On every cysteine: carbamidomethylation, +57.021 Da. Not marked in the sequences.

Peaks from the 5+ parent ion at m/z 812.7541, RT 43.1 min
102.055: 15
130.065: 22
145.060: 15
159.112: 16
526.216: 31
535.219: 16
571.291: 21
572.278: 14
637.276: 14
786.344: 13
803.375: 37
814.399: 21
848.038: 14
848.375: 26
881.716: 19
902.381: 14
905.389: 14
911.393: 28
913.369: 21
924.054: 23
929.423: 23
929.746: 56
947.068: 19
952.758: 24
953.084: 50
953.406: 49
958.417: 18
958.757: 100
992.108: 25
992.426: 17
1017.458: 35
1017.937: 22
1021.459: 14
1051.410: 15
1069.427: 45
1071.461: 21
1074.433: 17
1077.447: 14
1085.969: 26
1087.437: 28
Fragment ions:
* 571.291 = y(5)
* 1071.461 = y(11)
* 1017.458 = y(20)^2+
* 1085.969 = y(21)^2+ +H
* 786.344 = y(22)^3+ +W
* 848.038 = y(24)^3+ +GQ
* 881.716 = y(25)^3+ +T
* 929.746 = y(27)^3+ +GS
* 145.060 = b(2) +GS
* 913.369 = b(9)
* 1087.437 = b(11) +SS
* 637.276 = b(13)^2+ +VS
* 958.757 = b(28)^3+
* 1077.447 = b(32)^3+
* 1069.427 = b(11)-18
* 535.219 = b(11)-18^2+
* 102.055 = imm E
* 848.375 = y(24)^3+ 13C
Best candidate: GSAGHWTSESSVSGSTGQWHSESGSFRPDSPGSGN(deam)ARPNN - 70% or GSAGHWTSESSVSGSTGQWHSESGSFRPDSPGSGNARPN(deam)N - 15% or GSAGHWTSESSVSGSTGQWHSESGSFRPDSPGSGNARPNN(deam) - 10%
The doubt is over which residue is modified.
Protein match: Fibrinogen alpha chain (FGA, P02671)
Taxon: Homo sapiens
Precursor neutral mass: 4058.734 Da

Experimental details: Taxon: Homo sapiens. Sample details: material: ejaculated spermatozoa. Which fragmentation method? HCD.